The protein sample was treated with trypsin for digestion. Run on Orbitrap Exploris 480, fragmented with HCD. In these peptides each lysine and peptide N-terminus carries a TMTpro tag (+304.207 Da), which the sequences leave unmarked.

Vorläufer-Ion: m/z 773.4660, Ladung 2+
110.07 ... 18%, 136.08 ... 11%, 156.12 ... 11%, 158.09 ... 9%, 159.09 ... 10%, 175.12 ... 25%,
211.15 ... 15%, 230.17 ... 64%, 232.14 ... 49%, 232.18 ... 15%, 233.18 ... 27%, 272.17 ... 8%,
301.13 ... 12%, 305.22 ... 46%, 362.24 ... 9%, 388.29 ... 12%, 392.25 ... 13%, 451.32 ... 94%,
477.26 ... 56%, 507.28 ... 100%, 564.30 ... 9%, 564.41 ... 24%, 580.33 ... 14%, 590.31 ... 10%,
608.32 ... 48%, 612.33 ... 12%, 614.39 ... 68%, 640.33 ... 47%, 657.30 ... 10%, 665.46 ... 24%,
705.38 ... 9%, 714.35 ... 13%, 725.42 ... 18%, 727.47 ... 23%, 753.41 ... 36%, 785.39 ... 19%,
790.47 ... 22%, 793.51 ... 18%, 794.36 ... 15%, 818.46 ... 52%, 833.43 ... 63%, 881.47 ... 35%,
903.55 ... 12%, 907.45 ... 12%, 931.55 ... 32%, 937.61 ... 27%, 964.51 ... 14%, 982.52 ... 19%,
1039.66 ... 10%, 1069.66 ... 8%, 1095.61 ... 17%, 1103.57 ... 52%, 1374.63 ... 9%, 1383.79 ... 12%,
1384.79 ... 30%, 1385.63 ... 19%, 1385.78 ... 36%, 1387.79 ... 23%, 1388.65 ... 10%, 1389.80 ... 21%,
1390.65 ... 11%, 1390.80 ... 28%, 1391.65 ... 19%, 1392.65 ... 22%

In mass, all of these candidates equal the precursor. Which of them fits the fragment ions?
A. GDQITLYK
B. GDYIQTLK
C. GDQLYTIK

Which one? B, GDYIQTLK. Per candidate, the matched b and y ions number 7 for A, 12 for B and 9 for C.

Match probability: 0.99
Interpreted peaks:
m/z 451.32: y1 +K
m/z 564.41: y2 +L
m/z 665.46: y3 +T
m/z 793.51: y4 +Q
m/z 1069.66: y6 +YI
m/z 362.24: b1 +G
m/z 477.26: b2 +D
m/z 640.33: b3 +Y
m/z 753.41: b4 +I
m/z 881.47: b5 +Q
m/z 982.52: b6 +T
m/z 1095.61: b7 +L
m/z 964.51: b6-H2O
m/z 612.33: a3
m/z 725.42: a4
m/z 136.08: immonium Y
m/z 305.22: tag ion
Looks chimeric with: SDTPLIYK [z=2] - b2 507.28, b3 608.32, y2 614.39, b4 705.38, y3 727.47, b5 818.46, b6 931.55, y5 937.61